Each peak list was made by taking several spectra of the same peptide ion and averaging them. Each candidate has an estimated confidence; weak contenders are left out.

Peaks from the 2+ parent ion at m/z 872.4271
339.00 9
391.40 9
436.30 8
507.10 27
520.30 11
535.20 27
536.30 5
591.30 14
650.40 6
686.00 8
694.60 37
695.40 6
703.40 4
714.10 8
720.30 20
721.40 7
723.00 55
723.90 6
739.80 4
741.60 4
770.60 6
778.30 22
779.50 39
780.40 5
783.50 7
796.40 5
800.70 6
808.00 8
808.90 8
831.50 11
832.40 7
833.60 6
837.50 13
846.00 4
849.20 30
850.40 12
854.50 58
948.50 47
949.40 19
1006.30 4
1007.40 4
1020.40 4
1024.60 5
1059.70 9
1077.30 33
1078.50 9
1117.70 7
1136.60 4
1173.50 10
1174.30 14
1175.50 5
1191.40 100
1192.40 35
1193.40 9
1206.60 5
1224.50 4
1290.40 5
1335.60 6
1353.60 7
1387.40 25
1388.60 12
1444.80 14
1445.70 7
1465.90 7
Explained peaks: b4-H2O+ (339.00), y3+ (391.40), b5-H2O+ (436.30), y4+ (520.30), b6-H2O+ (535.20), b6-H2O+ isotope (536.30), y5+ (591.30), b7-NH3+ (650.40), y12++ (694.60), y6-NH3+ (703.40), y6+ (720.30), y6+ isotope (721.40), y13++ (723.00), b8-H2O+ (778.30), y14++ (779.50), b8+ (796.40), y15++ (808.00), y7+ (849.20), y8+ (948.50), y8+ isotope (949.40), b10-H2O+ (1006.30), b10-NH3+ (1007.40), b10+ (1024.60), y9+ (1077.30), y9+ isotope (1078.50), b11-NH3+ (1136.60), y10-H2O+ (1173.50), y10+ (1191.40), y10+ isotope (1192.40), b12-H2O+ (1206.60), b12+ (1224.50), y11+ (1290.40), b13-H2O+ (1335.60), b13+ (1353.60), y12+ (1387.40), y12+ isotope (1388.60), y13+ (1444.80), y13+ isotope (1445.70)
Match: EGLGPVNEVEEAEMLK
Probability: 0.99
Chemical formula: C74H122N18O28S; Monoisotopic mass: 1742.8397 Da; Cleavages seen: 13 of 15; Source protein: Putative glutathione S-transferase C1183.02 (SPCC1183.02, O74830); Order taken from the database: M14-K16

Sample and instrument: Sample: Schizosaccharomyces pombe. The method of fragmentation was CID. Fragment tolerance: 0.5 m/z.